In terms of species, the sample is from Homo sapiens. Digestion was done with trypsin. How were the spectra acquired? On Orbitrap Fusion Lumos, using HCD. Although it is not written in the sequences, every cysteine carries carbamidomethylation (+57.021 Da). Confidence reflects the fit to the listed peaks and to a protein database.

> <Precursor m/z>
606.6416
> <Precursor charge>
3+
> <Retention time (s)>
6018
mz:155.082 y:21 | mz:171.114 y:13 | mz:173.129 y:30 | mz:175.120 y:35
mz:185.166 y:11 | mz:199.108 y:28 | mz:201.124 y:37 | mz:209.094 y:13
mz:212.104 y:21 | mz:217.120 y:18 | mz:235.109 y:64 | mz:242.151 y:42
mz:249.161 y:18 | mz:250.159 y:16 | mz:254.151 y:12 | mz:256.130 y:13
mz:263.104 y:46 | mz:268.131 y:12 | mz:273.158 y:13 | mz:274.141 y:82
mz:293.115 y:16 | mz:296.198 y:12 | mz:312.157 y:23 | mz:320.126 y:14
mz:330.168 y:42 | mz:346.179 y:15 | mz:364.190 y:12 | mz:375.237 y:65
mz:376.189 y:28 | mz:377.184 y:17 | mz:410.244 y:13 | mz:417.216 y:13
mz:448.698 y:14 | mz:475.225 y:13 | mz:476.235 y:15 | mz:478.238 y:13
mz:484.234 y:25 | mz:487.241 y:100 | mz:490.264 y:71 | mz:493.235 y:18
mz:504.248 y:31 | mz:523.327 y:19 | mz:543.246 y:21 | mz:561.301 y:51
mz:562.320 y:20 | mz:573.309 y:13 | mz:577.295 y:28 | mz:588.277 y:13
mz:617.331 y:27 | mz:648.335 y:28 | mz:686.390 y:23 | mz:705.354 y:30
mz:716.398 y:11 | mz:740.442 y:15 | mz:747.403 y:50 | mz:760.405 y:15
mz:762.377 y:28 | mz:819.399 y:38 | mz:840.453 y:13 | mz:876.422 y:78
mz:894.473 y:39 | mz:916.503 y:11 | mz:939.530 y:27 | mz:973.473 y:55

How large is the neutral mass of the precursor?
The calculation (m/z − 1.00728) × 3 returns 1816.903 Da.

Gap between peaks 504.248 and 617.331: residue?
Gap: 113.083 | Match: leucine or isoleucine (L/I) | Residue mass: 113.084

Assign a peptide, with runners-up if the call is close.
#1 DFLQLVEPGGGGSAN[+0.9840]SLR - 0.99

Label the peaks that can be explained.
487.241 -> y11²⁺, 876.422 -> y10, 490.264 -> y4, 375.237 -> y3, 235.109 -> a2, 973.473 -> y11, 561.301 -> y5, 263.104 -> b2, 242.151 -> internal-LQ, 819.399 -> y9, 201.124 -> internal-SL, 175.120 -> y1, 504.248 -> b4, 173.129 -> internal-SL-CO, 705.354 -> y7, 376.189 -> b3, 648.335 -> y6, 762.377 -> y8, 617.331 -> b5, 155.082 -> internal-PG, 543.246 -> y12-NH3²⁺, 212.104 -> internal-PGG, 478.238 -> y11-H2O²⁺, 716.398 -> b6

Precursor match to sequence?
theoretical_mz=606.6391; error=+4.1 ppm.